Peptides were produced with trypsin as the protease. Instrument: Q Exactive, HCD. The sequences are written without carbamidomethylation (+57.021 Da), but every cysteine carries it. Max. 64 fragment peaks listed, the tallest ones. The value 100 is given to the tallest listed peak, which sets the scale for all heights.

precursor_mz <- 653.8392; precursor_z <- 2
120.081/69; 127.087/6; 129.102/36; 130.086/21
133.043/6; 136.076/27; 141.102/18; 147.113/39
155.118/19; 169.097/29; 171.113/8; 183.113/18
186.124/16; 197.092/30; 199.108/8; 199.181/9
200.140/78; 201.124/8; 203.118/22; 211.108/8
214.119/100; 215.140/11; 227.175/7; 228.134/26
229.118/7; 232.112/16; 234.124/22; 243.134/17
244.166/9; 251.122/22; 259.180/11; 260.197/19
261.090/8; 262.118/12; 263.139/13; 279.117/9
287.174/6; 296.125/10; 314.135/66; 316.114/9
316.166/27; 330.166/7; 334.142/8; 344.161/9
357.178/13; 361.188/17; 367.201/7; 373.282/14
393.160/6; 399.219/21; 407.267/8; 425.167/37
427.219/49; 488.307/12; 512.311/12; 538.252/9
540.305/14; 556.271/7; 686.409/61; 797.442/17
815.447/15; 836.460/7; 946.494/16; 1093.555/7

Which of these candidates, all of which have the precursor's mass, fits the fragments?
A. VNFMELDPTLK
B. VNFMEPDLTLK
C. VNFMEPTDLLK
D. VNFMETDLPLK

VNFMEPTDLLK, labeled C.

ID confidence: 99%
Identified fragments: 120.08: immonium F | 129.10: y1-H2O | 130.09: y1-NH3 | 147.11: y1 | 186.12: a2 | 197.09: b2-NH3 | 214.12: b2 | 260.20: y2 | 296.13: internal PTD-H2O | 314.14: internal PTD | 330.17: internal TDL | 344.16: b3-NH3 | 361.19: b3 | 373.28: y3 | 393.16: internal NFM | 427.22: internal PTDL | 488.31: y4 | 540.31: internal PTDLL | 686.41: y6 | 797.44: y7-H2O | 815.45: y7 | 946.49: y8 | 1093.56: y9